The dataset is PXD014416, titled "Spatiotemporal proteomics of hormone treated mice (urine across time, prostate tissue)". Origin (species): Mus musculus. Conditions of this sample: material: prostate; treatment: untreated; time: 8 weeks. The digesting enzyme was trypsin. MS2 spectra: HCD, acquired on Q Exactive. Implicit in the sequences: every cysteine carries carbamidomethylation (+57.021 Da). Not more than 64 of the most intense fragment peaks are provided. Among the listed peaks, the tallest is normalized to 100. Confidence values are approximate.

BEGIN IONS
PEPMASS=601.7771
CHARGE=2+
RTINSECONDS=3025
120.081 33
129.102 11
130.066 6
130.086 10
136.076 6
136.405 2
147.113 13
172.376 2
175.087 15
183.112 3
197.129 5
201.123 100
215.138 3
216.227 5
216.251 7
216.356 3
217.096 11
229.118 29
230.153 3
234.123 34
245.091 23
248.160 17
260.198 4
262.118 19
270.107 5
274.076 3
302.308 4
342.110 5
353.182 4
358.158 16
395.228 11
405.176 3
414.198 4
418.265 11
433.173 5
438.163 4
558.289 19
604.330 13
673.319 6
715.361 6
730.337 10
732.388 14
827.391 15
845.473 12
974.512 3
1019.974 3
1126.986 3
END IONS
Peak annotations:
* 147.113 = y1
* 248.160 = y2
* 395.228 = y3
* 558.289 = y4
* 673.319 = y5
* 730.337 = y6
* 827.391 = y7
* 414.198 = y7^2+
* 262.118 = b2
* 129.102 = y1-H2O
* 130.086 = y1-NH3
* 230.153 = y2-H2O
* 245.091 = b2-NH3
* 234.123 = a2
* 270.107 = internal-PGN[Deamidated]
* 433.173 = internal-PGN[Deamidated]Y
* 120.081 = Imm-F
* 136.076 = Imm-Y
ID: NFNPGN[Deamidated]YFTK 99%
Mass error: -0.6 ppm
Intensity explained: 45%
Backbone bonds with an ion: 8 of 9
Measured neutral mass: 1201.540 Da
Residues whose order the peaks leave open: N1-F2